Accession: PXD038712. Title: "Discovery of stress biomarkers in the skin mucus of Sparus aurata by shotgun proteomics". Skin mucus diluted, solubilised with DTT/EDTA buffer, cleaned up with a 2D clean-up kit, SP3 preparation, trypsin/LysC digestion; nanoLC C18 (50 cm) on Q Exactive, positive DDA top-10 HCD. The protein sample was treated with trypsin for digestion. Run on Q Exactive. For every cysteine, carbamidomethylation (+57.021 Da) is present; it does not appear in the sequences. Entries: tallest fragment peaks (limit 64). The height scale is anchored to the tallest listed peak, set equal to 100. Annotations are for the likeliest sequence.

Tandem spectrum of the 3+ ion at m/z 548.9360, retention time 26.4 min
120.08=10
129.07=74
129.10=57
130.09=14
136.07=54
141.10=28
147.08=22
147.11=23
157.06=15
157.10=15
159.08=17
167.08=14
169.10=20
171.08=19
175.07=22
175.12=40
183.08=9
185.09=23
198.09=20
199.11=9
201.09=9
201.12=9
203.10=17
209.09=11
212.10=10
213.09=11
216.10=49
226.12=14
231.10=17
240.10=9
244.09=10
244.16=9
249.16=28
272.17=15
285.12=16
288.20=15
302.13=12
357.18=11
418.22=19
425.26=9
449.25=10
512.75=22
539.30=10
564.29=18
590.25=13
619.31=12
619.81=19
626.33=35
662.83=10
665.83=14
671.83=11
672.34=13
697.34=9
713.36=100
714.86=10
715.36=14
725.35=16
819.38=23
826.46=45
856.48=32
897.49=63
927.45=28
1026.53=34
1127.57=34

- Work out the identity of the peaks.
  {"175.12": "y1 +R", "288.20": "y2 +L", "425.26": "y3 +H", "539.30": "y4 +N", "626.33": "y5 +S", "713.36": "y6 +S", "357.18": "y6(2+)", "897.49": "y8 +AL", "449.25": "y8(2+)", "1026.53": "y9 +E", "1127.57": "y10 +T", "564.29": "y10(2+)", "671.83": "y12(2+) +SQ", "129.07": "b2 +GA", "216.10": "b3 +S", "619.31": "y11-H2O(2+)", "619.81": "y11-NH3(2+)", "662.83": "y12-H2O(2+)", "198.09": "b3-H2O", "285.12": "b4-H2O", "147.08": "internal-SS-CO", "157.06": "internal-SS-H2O", "159.08": "internal-AS", "175.07": "internal-SS", "183.08": "internal-EA-H2O", "201.09": "internal-EA", "201.12": "internal-LS", "203.10": "internal-TE-CO", "213.09": "internal-TE-H2O", "231.10": "internal-TE", "302.13": "internal-TEA", "672.34": "y12(2+) iso1"}

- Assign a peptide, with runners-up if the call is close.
  * GASSSQTEALSSNHLR (very high)

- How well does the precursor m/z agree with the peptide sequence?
  From the calculated m/z, 548.9361, an error of -0.1 ppm follows.

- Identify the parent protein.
  B30.2/SPRY domain-containing protein (A0A671YYP9), residues 119 to 134.

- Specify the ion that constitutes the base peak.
  The peak at m/z 713.36 belongs to y6, i.e. the last 6 residues (SSNHLR), charge 1+.

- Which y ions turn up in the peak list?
  y1, y2, y3, y4, y5, y6, y8, y9, y10 and y12.